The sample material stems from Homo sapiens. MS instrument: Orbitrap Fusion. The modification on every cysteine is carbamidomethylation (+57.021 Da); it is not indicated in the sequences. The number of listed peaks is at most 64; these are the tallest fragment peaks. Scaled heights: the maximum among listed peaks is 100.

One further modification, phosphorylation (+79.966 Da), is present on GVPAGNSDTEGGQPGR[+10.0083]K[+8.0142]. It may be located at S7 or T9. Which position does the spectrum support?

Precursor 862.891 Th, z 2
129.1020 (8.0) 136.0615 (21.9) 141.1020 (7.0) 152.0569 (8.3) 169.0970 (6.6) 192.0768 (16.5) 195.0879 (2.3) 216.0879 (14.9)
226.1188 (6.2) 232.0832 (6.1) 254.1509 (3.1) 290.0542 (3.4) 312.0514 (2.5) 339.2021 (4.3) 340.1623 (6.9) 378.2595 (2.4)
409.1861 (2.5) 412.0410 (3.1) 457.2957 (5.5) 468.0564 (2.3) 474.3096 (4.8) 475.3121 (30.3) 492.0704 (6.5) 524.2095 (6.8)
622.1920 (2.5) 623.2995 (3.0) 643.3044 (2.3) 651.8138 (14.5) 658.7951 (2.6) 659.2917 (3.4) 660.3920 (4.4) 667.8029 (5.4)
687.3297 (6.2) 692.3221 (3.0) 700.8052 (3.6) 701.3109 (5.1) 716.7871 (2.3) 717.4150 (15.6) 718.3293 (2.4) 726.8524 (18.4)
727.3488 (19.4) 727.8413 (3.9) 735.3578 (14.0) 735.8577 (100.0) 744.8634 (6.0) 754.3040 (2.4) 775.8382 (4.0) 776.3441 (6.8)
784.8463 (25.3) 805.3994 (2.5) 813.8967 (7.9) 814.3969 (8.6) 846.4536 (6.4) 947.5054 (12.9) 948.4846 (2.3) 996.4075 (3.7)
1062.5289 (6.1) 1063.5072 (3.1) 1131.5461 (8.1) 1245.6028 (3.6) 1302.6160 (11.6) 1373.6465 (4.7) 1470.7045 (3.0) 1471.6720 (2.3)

S7 accounts for y9 at 947.5054 and y10 at 1062.5289, which T9 cannot do. The peptide is GVPAGNS[+79.9663]DTEGGQPGR[+10.0083]K[+8.0142], with the modification on S7.

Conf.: 99%
Explained peaks:
378.2595,y3
475.3121,y4
660.3920,y6
717.4150,y7
846.4536,y8
947.5054,y9
1062.5289,y10
700.8052,y13(2+)
784.8463,y15(2+)
254.1509,b3
457.2957,y4-18
1131.5461,y11-98
1245.6028,y12-98
623.2995,y12-98(2+)
1302.6160,y13-98
651.8138,y13-98(2+)
1373.6465,y14-98
687.3297,y14-98(2+)
1470.7045,y15-98
735.8577,y15-98(2+)
775.8382,y15-18(2+)
129.1020,a2
813.8967,prec-98(2+)
141.1020,int(PA-28)
169.0970,int(PA)
226.1188,int(QP)
340.1623,int(PAGN)
622.1920,int(PAGNS[+79.9663]D)
701.3109,y13(2+) isotope
776.3441,y15-18(2+) isotope
814.3969,prec-98(2+) isotope